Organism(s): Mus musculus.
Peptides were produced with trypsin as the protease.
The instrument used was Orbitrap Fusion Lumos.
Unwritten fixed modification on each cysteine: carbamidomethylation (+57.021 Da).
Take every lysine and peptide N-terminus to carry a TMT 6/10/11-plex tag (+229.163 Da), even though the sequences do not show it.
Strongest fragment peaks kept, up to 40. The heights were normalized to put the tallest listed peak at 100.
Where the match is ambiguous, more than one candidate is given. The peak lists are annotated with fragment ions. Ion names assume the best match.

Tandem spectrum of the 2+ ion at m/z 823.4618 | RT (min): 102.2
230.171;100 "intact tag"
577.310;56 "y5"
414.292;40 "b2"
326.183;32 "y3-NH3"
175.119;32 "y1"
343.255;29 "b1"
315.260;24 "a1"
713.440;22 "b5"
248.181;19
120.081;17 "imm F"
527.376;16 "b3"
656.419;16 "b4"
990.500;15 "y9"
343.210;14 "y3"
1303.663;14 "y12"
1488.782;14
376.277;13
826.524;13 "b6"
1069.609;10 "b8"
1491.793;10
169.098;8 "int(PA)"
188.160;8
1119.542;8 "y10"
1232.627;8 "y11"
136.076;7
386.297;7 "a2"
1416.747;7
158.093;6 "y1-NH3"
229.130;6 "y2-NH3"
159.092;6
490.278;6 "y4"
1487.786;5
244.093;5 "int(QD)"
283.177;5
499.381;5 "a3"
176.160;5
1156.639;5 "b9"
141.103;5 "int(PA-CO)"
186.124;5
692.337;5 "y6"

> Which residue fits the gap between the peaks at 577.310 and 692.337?
Measured gap 115.027 versus residue mass 115.027: a match to aspartate (D).

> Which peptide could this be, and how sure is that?
LAIEGLQDSFPAR
Confidence: 0.99

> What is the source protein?
Clavesin-1 (Clvs1, Q9D4C9), residues 204 to 216 (shared; other genes: 1).

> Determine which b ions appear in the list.
b1, b2, b3, b4, b5, b6, b8 and b9.

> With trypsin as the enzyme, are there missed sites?
No.